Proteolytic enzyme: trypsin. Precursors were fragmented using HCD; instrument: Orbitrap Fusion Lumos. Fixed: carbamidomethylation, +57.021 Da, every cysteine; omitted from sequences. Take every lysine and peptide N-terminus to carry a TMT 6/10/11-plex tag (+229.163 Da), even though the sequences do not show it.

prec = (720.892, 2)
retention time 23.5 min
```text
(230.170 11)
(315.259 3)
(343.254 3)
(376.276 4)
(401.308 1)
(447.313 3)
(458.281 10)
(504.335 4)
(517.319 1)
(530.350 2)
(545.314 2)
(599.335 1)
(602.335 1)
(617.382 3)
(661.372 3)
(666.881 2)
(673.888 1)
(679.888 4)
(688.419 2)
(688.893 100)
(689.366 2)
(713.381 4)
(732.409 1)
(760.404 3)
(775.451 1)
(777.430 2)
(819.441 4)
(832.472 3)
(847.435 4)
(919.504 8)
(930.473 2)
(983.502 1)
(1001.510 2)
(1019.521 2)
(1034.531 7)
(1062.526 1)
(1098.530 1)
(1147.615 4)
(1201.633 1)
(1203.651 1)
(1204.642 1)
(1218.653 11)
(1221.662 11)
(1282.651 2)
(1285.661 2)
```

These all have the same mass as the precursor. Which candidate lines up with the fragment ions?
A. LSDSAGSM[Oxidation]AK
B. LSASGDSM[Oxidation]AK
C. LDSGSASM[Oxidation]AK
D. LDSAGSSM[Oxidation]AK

Best fit: C
b and y ions matched in the spectrum: 7 for A, 6 for B, 11 for C and 9 for D.

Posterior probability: 0.99
Fragment ions: [(688.893, "parent-CH4SO^2"), (230.170, "whole tag"), (458.281, "b2"), (919.504, "y8-CH4SO"), (1034.531, "y9-CH4SO"), (376.276, "y1"), (847.435, "b7"), (819.441, "a7"), (343.254, "b1"), (447.313, "y2"), (760.404, "b6"), (617.382, "y4-CH4SO"), (315.259, "a1"), (661.372, "a5"), (832.472, "y7-CH4SO"), (530.350, "y3-CH4SO"), (930.473, "b8-CH4SO"), (1001.510, "b9-CH4SO"), (689.366, "b5"), (688.419, "y5-CH4SO"), (545.314, "b3"), (983.502, "y8"), (775.451, "y6-CH4SO"), (517.319, "a3"), (602.335, "b4"), (732.409, "a6"), (1098.530, "y9")]